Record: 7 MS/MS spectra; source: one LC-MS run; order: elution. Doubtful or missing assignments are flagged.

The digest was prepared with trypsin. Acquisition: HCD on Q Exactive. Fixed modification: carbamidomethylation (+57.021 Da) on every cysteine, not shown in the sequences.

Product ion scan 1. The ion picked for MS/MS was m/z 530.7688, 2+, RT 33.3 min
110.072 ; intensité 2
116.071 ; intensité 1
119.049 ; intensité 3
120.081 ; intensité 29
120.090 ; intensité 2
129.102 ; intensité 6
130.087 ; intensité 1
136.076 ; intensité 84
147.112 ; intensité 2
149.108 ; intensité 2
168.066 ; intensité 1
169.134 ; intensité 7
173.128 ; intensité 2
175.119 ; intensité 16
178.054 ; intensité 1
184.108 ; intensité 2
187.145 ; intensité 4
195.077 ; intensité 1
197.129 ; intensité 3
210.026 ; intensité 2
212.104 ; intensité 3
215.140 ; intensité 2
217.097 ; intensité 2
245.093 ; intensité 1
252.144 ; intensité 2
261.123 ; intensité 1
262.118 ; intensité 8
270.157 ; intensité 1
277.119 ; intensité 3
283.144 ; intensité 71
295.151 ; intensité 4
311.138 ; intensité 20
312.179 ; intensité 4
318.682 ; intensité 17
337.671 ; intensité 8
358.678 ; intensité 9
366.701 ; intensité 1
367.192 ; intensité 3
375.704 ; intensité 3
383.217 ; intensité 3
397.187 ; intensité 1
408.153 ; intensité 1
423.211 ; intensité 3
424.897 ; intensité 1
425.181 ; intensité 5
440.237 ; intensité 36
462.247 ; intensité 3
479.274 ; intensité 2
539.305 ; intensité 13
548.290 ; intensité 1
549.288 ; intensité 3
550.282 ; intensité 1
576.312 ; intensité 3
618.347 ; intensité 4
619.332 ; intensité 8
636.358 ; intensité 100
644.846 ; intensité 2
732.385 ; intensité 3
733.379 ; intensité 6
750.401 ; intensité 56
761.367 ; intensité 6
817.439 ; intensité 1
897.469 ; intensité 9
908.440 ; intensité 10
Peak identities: 175.12: y1 | 312.18: y2 | 383.22: y3 | 440.24: y4 | 539.31: y5 | 270.16: y5++ | 636.36: y6 | 318.68: y6++ | 750.40: y7 | 375.70: y7++ | 897.47: y8 | 311.14: b2 | 425.18: b3 | 295.15: y2-NH3 | 423.21: y4-NH3 | 619.33: y6-NH3 | 733.38: y7-NH3 | 367.19: y7-NH3++ | 408.15: b3-NH3 | 283.14: a2 | 397.19: a3 | 169.13: PV-CO internal | 184.11: NP-CO internal | 197.13: PV internal | 212.10: NP internal | 262.12: FN internal | 462.25: PVGAH internal | 110.07: immonium H | 120.08: immonium F | 136.08: immonium Y
Putative IDs:
1. YFNPVGAHR - 0.99
Elemental formula: C49H69N15O12; Share of listed intensity explained: 85%

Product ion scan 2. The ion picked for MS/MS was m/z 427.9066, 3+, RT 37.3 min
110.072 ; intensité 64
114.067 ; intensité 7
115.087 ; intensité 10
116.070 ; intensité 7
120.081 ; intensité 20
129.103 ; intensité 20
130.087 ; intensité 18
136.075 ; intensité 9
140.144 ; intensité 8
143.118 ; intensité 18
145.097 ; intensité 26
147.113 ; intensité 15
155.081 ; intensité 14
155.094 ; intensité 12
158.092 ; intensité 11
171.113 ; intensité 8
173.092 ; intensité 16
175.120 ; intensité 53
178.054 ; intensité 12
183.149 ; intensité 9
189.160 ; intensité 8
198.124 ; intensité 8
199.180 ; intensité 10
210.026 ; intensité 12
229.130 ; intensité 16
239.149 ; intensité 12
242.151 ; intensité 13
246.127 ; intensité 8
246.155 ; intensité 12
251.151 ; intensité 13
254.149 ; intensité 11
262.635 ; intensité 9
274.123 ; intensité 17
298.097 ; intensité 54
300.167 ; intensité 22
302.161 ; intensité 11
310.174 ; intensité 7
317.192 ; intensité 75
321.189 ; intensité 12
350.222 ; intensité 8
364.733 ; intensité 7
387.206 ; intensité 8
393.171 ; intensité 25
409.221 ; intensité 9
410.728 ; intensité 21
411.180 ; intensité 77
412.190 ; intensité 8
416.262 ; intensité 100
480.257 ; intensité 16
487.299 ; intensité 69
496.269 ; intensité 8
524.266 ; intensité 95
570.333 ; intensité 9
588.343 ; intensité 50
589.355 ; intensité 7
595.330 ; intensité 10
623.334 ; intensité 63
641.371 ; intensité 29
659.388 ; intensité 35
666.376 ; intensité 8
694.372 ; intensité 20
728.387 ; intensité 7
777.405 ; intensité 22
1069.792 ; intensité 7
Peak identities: 175.12: y1 | 246.16: y2 | 317.19: y3 | 416.26: y4 | 487.30: y5 | 588.34: y6 | 659.39: y7 | 298.10: b2 | 411.18: b3 | 524.27: b4 | 262.64: b4++ | 623.33: b5 | 694.37: b6 | 158.09: y1-NH3 | 229.13: y2-NH3 | 300.17: y3-NH3 | 570.33: y6-H2O | 641.37: y7-H2O | 321.19: y7-H2O++ | 393.17: b3-H2O | 777.41: b7-H2O | 496.27: a4 | 666.38: a6 | 143.12: VA-CO internal | 145.10: AT-CO internal | 155.08: AT-H2O internal | 171.11: VA internal | 173.09: AT internal | 242.15: AVA internal | 246.13: CI-CO internal | 274.12: CI internal | 387.21: CIL internal | 110.07: immonium H
Putative IDs:
1. HCILVATAVAAR - 0.99
Elemental formula: C55H96N18O15S; Share of listed intensity explained: 76%

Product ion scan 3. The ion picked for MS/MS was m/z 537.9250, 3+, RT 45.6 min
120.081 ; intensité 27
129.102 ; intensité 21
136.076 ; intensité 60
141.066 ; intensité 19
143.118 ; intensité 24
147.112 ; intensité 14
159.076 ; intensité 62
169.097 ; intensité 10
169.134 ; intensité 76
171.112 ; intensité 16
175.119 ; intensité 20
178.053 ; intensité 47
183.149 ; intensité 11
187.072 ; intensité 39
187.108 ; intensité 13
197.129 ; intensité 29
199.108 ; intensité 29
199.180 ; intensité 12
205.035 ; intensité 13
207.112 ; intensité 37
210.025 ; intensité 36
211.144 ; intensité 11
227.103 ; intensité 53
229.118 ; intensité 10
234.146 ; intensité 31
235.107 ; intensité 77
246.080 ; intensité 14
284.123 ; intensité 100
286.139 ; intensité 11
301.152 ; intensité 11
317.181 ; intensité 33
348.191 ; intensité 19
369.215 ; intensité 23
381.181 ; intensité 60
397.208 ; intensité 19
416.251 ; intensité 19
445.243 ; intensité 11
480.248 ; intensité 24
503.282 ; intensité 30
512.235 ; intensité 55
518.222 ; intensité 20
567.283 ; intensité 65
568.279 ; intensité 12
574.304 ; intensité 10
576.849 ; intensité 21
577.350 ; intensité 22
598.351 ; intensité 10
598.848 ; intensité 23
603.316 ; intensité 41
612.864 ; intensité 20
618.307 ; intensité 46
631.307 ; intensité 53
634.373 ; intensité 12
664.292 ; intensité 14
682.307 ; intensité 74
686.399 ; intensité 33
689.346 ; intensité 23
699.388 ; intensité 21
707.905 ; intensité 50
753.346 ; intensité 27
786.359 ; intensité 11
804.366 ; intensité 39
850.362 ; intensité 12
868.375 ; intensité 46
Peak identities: 147.11: y1 | 234.15: y2 | 381.18: y3 | 480.25: y4 | 567.28: y5 | 682.31: y6 | 753.35: y7 | 868.38: y8 | 235.11: b2 | 348.19: b3 | 445.24: b4 | 631.31: b6 | 129.10: y1-H2O | 317.18: y3-CH4SO | 416.25: y4-CH4SO | 503.28: y5-CH4SO | 618.31: y6-CH4SO | 664.29: y6-H2O | 689.35: y7-CH4SO | 850.36: y8-H2O | 207.11: a2 | 603.32: a6 | 284.12: PEG internal | 286.14: GID internal | 397.21: LPEG internal | 512.24: PEGID internal | 136.08: immonium Y
Putative IDs:
1. YALPEGIDADSVM[Oxidation]SK - 0.99
Elemental formula: C69H110N16O26S; Share of listed intensity explained: 53%

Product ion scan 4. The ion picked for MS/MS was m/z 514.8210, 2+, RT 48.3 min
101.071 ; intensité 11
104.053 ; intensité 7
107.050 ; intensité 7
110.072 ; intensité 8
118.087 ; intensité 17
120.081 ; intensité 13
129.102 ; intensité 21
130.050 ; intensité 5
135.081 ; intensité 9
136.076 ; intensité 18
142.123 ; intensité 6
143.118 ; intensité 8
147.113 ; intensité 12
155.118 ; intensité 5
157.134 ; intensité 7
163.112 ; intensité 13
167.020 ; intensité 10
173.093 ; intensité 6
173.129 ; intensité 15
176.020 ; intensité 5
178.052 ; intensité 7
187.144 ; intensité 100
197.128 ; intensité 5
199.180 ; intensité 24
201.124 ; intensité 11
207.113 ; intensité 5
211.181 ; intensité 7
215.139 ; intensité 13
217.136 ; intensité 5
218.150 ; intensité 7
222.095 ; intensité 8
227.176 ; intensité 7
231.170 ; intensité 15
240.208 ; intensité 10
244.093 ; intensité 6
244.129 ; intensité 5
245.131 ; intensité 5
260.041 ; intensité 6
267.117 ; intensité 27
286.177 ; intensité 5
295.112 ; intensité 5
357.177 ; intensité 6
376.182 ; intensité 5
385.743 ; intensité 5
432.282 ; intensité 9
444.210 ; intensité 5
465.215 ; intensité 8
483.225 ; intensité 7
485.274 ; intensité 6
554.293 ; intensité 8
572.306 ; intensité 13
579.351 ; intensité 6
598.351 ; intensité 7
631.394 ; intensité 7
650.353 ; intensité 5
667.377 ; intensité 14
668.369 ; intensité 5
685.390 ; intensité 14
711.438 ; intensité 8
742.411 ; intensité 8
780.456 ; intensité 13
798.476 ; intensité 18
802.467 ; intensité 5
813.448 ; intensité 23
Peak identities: 118.09: y1 | 231.17: y2 | 802.47: y7 | 227.18: b2 | 598.35: b5 | 711.44: b6 | 798.48: b7 | 780.46: b7-H2O | 199.18: a2 | 101.07: immonium Q
Putative IDs:
1. LLKDQLSIV - 0.75

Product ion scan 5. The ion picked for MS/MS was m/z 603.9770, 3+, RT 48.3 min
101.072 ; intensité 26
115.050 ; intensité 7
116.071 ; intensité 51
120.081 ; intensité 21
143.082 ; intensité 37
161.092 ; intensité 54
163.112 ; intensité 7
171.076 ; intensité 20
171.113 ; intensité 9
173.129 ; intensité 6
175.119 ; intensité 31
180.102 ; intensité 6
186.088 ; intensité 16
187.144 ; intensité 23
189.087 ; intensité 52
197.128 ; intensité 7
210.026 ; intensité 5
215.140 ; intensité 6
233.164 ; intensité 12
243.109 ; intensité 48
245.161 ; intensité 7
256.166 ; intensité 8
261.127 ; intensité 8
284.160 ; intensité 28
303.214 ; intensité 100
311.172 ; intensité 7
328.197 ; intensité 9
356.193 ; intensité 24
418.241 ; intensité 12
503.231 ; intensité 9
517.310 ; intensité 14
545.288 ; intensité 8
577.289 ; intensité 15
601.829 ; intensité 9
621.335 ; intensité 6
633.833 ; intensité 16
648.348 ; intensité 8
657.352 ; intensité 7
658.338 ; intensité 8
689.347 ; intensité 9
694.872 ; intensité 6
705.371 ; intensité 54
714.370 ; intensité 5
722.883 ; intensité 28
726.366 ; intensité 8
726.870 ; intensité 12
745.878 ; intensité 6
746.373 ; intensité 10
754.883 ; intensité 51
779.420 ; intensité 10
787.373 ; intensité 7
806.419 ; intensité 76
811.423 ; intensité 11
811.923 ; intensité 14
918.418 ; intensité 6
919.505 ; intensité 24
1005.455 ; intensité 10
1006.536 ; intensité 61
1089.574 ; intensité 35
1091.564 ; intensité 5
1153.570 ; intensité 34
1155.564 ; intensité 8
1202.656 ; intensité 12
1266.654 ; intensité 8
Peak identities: 175.12: y1 | 303.21: y2 | 418.24: y3 | 517.31: y4 | 648.35: y5 | 705.37: y6 | 806.42: y7 | 919.51: y8 | 1006.54: y9 | 1153.57: y10 | 577.29: y10++ | 1266.65: y11 | 633.83: y11++ | 726.37: y13++ | 754.88: y14++ | 811.42: y15++ | 189.09: b2 | 657.35: b7 | 1089.57: y10-CH4SO | 545.29: y10-CH4SO++ | 1202.66: y11-CH4SO | 601.83: y11-CH4SO++ | 689.35: y12-NH3++ | 722.88: y14-CH4SO++ | 745.88: y14-H2O++ | 746.37: y14-NH3++ | 779.42: y15-CH4SO++ | 171.08: b2-H2O | 284.16: b3-H2O | 787.37: b8-NH3 | 161.09: a2 | 115.05: GG internal | 171.11: IG internal | 186.09: GQ internal | 187.14: TI-CO internal | 197.13: TI-H2O internal | 215.14: TI internal | 243.11: GGQ internal | 261.13: IM[Oxidation] internal | 356.19: IGGQ internal | 101.07: immonium Q | 726.87: y13++ iso1 | 811.92: y15++ iso1
Putative IDs:
1. STIGGQIM[Oxidation]SLTGMVDKR - 0.99
Elemental formula: C74H132N22O26S2; Share of listed intensity explained: 81%

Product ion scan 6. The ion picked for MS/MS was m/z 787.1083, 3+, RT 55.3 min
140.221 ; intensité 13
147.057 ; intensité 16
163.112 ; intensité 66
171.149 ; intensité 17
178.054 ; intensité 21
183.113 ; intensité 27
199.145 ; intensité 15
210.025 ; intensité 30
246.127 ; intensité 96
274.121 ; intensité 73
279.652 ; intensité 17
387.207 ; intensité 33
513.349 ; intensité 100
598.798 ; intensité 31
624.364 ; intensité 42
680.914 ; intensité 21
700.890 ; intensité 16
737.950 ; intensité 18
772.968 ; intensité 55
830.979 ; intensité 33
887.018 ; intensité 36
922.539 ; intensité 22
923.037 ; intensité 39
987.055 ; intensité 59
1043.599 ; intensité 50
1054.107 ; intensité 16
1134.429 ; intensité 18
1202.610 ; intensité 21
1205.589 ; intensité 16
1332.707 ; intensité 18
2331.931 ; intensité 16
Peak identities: 513.35: y4 | 624.36: y11++ | 680.91: y12++ | 772.97: y14++ | 887.02: y16++ | 922.54: y17++ | 987.06: y18++ | 1043.60: y19++ | 274.12: b2 | 387.21: b3 | 246.13: a2 | 923.04: y17++ iso1
Putative IDs:
1. CLIEALDAILPPARPTDKPLR - 0.90
Elemental formula: C105H179N29O30S; Share of listed intensity explained: 60%

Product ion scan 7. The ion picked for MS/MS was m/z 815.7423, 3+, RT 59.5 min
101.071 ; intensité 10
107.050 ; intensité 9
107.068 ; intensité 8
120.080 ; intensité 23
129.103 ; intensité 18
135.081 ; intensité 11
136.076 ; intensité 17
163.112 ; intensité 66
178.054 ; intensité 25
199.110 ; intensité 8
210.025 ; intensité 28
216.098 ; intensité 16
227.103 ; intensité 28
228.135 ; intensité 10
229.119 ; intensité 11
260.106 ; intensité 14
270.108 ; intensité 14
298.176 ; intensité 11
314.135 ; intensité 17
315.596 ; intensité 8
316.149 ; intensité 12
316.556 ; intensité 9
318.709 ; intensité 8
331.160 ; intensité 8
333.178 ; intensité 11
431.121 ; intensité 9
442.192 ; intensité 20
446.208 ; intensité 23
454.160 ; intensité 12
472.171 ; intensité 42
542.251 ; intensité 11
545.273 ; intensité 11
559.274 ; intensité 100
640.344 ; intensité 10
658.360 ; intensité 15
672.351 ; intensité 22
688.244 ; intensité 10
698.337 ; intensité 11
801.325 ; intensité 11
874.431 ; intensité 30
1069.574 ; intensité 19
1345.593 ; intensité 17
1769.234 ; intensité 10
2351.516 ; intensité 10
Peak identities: 333.18: y3 | 559.27: y5 | 672.35: y6 | 260.11: b2 | 545.27: b5 | 658.36: b6 | 874.43: b8 | 1345.59: b13 | 228.14: y2-H2O | 229.12: y2-NH3 | 316.15: y3-NH3 | 542.25: y5-NH3 | 640.34: b6-H2O | 270.11: DPG internal | 314.14: TDP internal | 442.19: PESQ internal | 446.21: CTLA internal | 101.07: immonium Q
Putative IDs:
1. VCTLAITDPGDSDIITTLPESQV - 0.90
Elemental formula: C104H173N25O40S; Share of listed intensity explained: 45%